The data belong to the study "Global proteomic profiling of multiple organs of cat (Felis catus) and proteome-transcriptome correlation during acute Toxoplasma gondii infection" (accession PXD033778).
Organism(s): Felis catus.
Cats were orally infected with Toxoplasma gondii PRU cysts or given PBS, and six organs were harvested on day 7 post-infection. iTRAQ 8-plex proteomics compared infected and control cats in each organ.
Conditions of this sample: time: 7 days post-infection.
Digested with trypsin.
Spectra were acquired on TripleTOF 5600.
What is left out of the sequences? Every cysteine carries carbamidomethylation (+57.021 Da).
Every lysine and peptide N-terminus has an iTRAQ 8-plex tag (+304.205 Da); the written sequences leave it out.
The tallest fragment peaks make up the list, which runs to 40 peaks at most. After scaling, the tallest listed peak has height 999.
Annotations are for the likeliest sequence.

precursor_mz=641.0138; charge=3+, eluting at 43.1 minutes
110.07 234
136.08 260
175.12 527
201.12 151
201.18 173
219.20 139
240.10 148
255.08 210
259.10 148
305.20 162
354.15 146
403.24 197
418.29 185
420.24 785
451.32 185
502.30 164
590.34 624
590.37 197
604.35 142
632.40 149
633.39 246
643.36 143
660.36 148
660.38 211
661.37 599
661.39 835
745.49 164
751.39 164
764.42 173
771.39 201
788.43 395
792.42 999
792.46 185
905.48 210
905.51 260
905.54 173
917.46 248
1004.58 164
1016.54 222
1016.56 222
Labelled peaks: 175.12 -> y1 | 403.24 -> y3 | 420.24 -> b1 | 502.30 -> y4 | 590.34 -> b3 | 633.39 -> a4 | 660.36 -> y6 | 661.39 -> b4 | 771.39 -> y7-NH3 | 788.43 -> y7 | 792.42 -> b5 | 905.51 -> b6 | 917.46 -> y8 | 1004.58 -> b7 | 1016.54 -> y9
Putative peptide: DLGAMIVEQGTVLDR (0.99)
Chemical formula: C75[13C]7H141N22[15N]O27S; Theoretical neutral mass: 1920.0293 Da; Precursor error: -5.1 ppm; Explained intensity: 55%; Bonds covered: 11 of 14